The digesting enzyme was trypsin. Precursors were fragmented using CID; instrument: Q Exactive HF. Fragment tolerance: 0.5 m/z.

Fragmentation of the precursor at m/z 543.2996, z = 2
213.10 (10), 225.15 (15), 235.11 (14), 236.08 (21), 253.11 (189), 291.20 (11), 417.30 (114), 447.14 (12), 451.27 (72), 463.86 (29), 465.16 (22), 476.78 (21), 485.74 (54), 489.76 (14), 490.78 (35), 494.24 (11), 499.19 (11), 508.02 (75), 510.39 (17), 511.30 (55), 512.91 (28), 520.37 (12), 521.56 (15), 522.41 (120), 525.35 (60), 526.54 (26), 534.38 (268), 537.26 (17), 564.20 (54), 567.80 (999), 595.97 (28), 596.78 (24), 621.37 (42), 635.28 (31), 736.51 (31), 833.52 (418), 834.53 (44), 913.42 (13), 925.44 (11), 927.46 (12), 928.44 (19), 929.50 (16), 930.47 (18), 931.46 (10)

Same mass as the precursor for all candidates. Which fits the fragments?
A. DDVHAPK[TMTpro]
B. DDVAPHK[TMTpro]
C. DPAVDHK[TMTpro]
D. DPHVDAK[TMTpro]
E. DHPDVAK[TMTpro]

The answer is DHPDVAK[TMTpro], option E. Matched ions (b and y): 3 for A, 3 for B, 4 for C, 8 for D and 11 for E.

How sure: confident
Labelled peaks: 451.27 = y1+, 522.41 = y2+, 621.37 = y3+, 736.51 = y4+, 833.52 = y5+, 417.30 = y5++, 485.74 = y6++, 253.11 = b2+, 465.16 = b4+, 564.20 = b5+, 635.28 = b6+, 476.78 = y6-H2O++, 236.08 = b2-NH3+, 534.38 = precursor-H2O++, 834.53 = y5+ 13C